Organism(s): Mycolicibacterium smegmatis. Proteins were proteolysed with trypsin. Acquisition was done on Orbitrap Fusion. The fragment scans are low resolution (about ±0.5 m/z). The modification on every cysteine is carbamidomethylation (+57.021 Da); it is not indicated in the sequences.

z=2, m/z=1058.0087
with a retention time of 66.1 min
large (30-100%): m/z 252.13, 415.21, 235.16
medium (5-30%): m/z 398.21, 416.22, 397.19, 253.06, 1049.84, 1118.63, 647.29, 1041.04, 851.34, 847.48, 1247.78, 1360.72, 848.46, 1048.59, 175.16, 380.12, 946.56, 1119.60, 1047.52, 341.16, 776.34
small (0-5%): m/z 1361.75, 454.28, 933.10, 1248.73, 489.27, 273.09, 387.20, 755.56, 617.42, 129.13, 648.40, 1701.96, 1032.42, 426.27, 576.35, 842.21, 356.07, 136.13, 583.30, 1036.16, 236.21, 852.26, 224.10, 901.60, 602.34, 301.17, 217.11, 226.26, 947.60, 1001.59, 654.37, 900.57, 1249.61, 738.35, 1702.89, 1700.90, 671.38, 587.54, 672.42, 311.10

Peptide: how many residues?
Number of residues: 19.

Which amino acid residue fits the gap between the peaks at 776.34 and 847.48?
That is a gap of 71.14, so it matches alanine (A) (residue mass 71.04).

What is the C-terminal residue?
Arginine (R)

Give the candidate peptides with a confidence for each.
NHYPQDLEATVAEASSQVR
Certainty: high, 99%

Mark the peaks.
{"136.13": "Imm-Y", "175.16": "y1", "224.10": "a2", "235.16": "b2-NH3", "252.13": "b2", "387.20": "a3", "397.19": "b3-H2O", "398.21": "b3-NH3", "415.21": "b3", "416.22": "b3 isotope", "489.27": "y4", "576.35": "y5", "647.29": "y6", "648.40": "y6 isotope", "738.35": "b6-NH3", "776.34": "y7", "847.48": "y8", "851.34": "b7-NH3", "852.26": "b7-NH3 isotope", "946.56": "y9", "947.60": "y9 isotope", "1047.52": "y10", "1049.84": "parent-NH3(2+)", "1118.63": "y11", "1119.60": "y11 isotope", "1247.78": "y12", "1248.73": "y12 isotope", "1360.72": "y13", "1361.75": "y13 isotope", "1700.90": "y16"}